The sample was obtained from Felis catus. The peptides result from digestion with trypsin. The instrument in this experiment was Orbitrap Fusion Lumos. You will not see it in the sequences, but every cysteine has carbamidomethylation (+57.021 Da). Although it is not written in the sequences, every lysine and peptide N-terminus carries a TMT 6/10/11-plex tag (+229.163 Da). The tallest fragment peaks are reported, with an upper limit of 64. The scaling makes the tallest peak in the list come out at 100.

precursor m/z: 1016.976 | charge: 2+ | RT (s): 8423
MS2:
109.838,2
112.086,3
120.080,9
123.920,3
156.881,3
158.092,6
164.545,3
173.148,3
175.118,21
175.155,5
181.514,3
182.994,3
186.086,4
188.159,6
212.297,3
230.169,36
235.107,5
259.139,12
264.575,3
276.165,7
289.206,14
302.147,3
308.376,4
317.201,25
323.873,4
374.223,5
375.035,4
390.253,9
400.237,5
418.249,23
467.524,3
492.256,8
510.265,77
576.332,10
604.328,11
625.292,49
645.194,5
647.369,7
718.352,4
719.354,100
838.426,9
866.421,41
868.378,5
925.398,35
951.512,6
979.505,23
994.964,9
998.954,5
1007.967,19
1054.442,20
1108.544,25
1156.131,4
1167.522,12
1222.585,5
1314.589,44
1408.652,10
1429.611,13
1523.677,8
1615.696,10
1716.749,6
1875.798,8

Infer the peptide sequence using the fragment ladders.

In neutral form, the 2+ precursor at m/z 1016.976 has a mass of 2031.937 Da.

From the C-terminus, the y series, with water plus one proton (19.018) as its origin:
y1 175.118: +156.100 = R
y2 276.165: +101.047 = T
y4 510.265: +234.100 = a gap that could be A + Y, or F + S, or H + P
y5 625.292: +115.027 = D
y 868.378: +243.086 = a gap that could be D + Q, or E + N, or G + W
y 925.398: +57.020 = G
y 1054.442: +129.044 = E
y 1167.522: +113.080 = L/I
y 1314.589: +147.067 = F
y 1429.611: +115.022 = D
y 1615.696: +186.085 = W
y 1716.749: +101.053 = T
From the final y ion to the full peptide (MH+): 316.20 = S with the terminal +229.16

Stepping through the b ions from the N-terminus, beginning from a proton (1.007):
b1 317.201: +316.194 = S with the terminal +229.16
b2 418.249: +101.048 = T
b3 604.328: +186.079 = W
b4 719.354: +115.026 = D
b5 866.421: +147.067 = F
b6 979.505: +113.084 = L/I
b7 1108.544: +129.039 = E
b 1222.585: +114.041 = possibly N, or G + G
b 1408.652: +186.067 = a gap that could be W, or A + D, or E + G
b 1523.677: +115.025 = D

The complement of y 868.378 lies 57.01 from b 1222.585: G

These steps get as far as STWDFLEGG{186.067}D{234.100}TR, leaving the gaps open. Mass does not tell L from I, so L stands for either.

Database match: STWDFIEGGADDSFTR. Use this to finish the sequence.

AD accounts for the 186.067 gap (calc. 186.064).
SF accounts for the 234.100 gap (calc. 234.100).
The whole peptide comes to 2031.938 Da, against 2031.937 measured.

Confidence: very high
Annotation: immonium R-NH3 at 112.086 | immonium F at 120.080 | y1-NH3 at 158.092 | y1 at 175.118 | internal-GGA at 186.086 | cleaved tag at 230.169 | internal-SF at 235.107 | y2-NH3 at 259.139 | y2 at 276.165 | a1 at 289.206 | b1 at 317.201 | a2 at 390.253 | b2-H2O at 400.237 | b2 at 418.249 | y4-H2O at 492.256 | y4 at 510.265 | a3 at 576.332 | b3 at 604.328 | y5 at 625.292 | b4 at 719.354 | a5 at 838.426 | b5 at 866.421 | y8 at 868.378 | y9 at 925.398 | a6 at 951.512 | b6 at 979.505 | p-H2O^2+ at 1007.967 | y10 at 1054.442 | b7 at 1108.544 | y11 at 1167.522 | b9 at 1222.585 | y12 at 1314.589 | b11 at 1408.652 | y13 at 1429.611 | b12 at 1523.677 | y14 at 1615.696 | y15 at 1716.749